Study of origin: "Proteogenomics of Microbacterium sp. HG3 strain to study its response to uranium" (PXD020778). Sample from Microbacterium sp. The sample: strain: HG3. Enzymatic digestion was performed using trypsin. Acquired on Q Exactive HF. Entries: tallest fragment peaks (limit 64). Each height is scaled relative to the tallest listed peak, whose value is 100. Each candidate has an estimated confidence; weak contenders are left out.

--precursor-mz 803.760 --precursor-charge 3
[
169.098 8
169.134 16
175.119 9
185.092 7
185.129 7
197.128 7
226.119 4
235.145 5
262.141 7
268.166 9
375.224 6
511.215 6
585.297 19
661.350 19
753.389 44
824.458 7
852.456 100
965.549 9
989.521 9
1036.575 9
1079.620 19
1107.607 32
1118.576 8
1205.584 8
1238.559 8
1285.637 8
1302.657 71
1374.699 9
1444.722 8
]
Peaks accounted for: 262.14 (y2), 375.22 (y3), 661.35 (y6), 989.52 (y9), 1118.58 (y10), 1205.58 (y11), 1302.66 (y12), 1444.72 (y14), 585.30 (b5), 753.39 (b7), 852.46 (b8), 965.55 (b9), 1036.58 (b10), 1107.61 (b11), 1285.64 (y12-NH3), 824.46 (a8), 1079.62 (a11), 169.10 (internal-AP), 185.09 (internal-PS), 185.13 (internal-LA), 268.17 (internal-PAV)
Call: RDELAPAVLAAPSENTLNTALDK
How sure: 99%
PTMs: none
Molecular formula: C103H173N29O37
Calculated monoisotopic mass: 2408.2547 Da
Bonds covered: 12 of 22
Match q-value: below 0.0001
Order not shown by the fragments: R1-A5, P6-A7, N15-L17, N18-A20, D22-K23